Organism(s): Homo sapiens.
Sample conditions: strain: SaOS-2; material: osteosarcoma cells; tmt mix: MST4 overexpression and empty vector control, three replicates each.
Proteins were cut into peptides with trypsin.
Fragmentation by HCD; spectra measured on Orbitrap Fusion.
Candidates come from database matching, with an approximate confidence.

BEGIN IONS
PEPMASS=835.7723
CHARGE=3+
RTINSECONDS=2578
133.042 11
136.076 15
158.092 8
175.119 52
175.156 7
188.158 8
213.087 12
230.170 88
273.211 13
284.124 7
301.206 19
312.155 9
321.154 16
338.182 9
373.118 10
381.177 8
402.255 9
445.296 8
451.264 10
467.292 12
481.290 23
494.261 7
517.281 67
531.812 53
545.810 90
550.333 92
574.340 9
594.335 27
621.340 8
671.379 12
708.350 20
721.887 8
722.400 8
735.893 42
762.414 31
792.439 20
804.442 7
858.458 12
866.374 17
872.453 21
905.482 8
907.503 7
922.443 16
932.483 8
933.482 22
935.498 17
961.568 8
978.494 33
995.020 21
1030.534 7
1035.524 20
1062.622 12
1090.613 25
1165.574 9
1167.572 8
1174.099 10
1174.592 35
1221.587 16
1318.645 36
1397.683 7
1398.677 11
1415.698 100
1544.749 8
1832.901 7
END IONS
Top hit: [+229.1629]-ATDSK[+229.1629]EPPGELC[+57.0215]PDVLYR
Match probability: 99%
Alternative assignments: none in contention
Calculated mass: 2504.2987 Da; Error: -1.4 ppm; Matched intensity: 80%; Cleavages seen: 15 of 17; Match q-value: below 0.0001; Source protein: Protein misato homolog 1 (MSTO1, Q9BUK6); Order not shown by the fragments: S4-K5, P13-D14
Fragment annotation: Imm-C(cam) 133.04 | Imm-Y 136.08 | y_1-17 158.09 | y_1 175.12 | int PD 213.09 | tag ion 230.17 | a_1 273.21 | int PGE 284.12 | b_1 301.21 | int PDV 312.16 | y_2-17 321.15 | y_2 338.18 | int C[+57.0215]PD 373.12 | int EPPG 381.18 | b_2 402.26 | int SK[+229.1629] 445.30 | y_3 451.26 | b_5(2+) 481.29 | int PPGEL 494.26 | b_3 517.28 | b_6(2+) 545.81 | y_4 550.33 | int SK[+229.1629]E 574.34 | b_7(2+) 594.34 | b_9(2+) 671.38 | y_12(2+) 708.35 | b_10(2+) 735.89 | y_6 762.41 | b_11(2+) 792.44 | b_12(2+) 872.45 | y_7 922.44 | b_5 961.57 | b_14(2+) 978.49 | y_15(2+) 995.02 | y_8 1035.52 | a_6 1062.62 | b_6 1090.61 | y_10 1221.59 | y_11 1318.65 | y_12-18 1397.68 | y_12-17 1398.68 | y_12 1415.70 | y_13 1544.75